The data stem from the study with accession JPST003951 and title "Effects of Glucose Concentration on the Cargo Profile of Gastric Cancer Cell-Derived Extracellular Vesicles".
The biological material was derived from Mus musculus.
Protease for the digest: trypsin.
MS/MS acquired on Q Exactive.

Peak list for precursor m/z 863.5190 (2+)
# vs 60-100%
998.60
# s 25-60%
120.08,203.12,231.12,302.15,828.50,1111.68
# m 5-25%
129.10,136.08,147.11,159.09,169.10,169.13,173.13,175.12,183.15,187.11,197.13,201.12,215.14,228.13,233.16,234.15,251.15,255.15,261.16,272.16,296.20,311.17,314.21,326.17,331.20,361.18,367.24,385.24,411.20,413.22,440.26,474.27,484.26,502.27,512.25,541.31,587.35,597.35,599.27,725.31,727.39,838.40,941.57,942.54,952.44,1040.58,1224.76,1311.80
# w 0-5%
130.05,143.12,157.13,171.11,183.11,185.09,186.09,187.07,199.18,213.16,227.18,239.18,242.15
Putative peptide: MVALSLLGIGLALLGER [confident, 99%]
Elemental formula: C78H140N20O21S | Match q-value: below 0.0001 | Source protein: Serum paraoxonase/arylesterase 2 (Pon2, Q62086) | Protein positions: 4-20 | Protein's organism: Mus musculus | Stretches of unproven order: M1-V2, G10-A12, G15-E16
What each peak is:
m/z 998.60: y10
m/z 828.50: y8
m/z 1111.68: y11
m/z 231.12: b2
m/z 302.15: b3
m/z 203.12: a2
m/z 1311.80: y13
m/z 175.12: y1
m/z 1224.76: y12
m/z 941.57: y9
m/z 484.26: b5-H2O
m/z 201.12: internal LS
m/z 587.35: y5
m/z 474.27: y4
m/z 361.18: y3
m/z 314.21: internal LSL
m/z 173.13: internal LS-CO
m/z 597.35: b6-H2O
m/z 502.27: b5
m/z 272.16: internal ALS
m/z 228.13: internal GIG
m/z 296.20: internal LSL-H2O
m/z 183.11: internal LS-H2O
m/z 242.15: internal GLA
m/z 187.07: internal GE
m/z 171.11: internal VA
m/z 143.12: internal VA-CO